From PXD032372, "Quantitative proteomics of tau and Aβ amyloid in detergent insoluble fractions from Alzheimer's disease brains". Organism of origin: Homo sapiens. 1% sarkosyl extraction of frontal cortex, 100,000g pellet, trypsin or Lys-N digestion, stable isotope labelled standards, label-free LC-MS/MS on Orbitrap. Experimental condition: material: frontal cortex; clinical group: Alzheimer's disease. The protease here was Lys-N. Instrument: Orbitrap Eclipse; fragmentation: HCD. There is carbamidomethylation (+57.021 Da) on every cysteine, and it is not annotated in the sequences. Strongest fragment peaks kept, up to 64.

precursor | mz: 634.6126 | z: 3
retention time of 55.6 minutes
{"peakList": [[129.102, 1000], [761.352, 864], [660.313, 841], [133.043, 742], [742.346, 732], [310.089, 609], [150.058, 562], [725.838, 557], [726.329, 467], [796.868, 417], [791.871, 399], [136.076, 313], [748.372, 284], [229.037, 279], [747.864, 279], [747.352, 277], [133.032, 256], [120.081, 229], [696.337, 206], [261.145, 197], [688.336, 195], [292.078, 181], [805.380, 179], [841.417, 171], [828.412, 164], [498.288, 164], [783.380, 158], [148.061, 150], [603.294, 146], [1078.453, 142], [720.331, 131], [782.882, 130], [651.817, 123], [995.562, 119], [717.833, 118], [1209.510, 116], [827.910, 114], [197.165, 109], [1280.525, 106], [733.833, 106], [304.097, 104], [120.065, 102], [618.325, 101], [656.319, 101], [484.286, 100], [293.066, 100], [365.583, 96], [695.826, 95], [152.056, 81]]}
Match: KLAEQAERYDDMAACM [probable, 90%]
Modified residues: only the fixed ones | Error: +2.2 ppm | Matched intensity: 38% | Cleavages seen: 5 of 15 | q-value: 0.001 | Protein's organism: Homo sapiens | Measured neutral mass: 1900.816 Da | Residues whose order the peaks leave open: K1-D11
What each peak is: 133.04 is immonium C(cam) | 136.08 is immonium Y | 150.06 is y1 | 292.08 is y2-H2O | 310.09 is y2 | 660.31 is b11++ | 725.84 is b12++ | 761.35 is b13++ | 796.87 is b14++